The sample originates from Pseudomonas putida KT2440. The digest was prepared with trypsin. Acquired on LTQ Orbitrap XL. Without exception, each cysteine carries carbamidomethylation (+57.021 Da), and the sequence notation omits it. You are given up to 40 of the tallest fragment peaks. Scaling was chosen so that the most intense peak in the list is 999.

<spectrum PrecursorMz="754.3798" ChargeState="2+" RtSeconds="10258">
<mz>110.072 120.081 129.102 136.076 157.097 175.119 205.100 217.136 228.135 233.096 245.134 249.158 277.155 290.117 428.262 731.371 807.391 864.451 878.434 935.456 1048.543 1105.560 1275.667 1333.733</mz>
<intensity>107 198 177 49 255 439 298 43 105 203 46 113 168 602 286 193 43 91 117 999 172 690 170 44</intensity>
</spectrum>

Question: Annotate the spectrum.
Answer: y(1) +R (175.119) | y(4) +VGP (428.262) | y(7) +STD (731.371) | y(8) +F (878.434) | y(9) +G (935.456) | y(10) +L (1048.543) | y(11) +G (1105.560) | y(13) +GL (1275.667) | b(2) +TM (233.096) | b(3) +G (290.117) | a(2) (205.100) | VG-CO internal (129.102) | VG internal (157.097) | GLG internal (228.135) | immonium F (120.081)

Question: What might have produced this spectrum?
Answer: TMGLGLGFSTDVGPR (prob. 0.99)

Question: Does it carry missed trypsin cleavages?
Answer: Zero missed sites.

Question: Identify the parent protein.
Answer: Translocation and assembly module subunit TamA (PP_2892, Q88IV7), residues 273 to 287.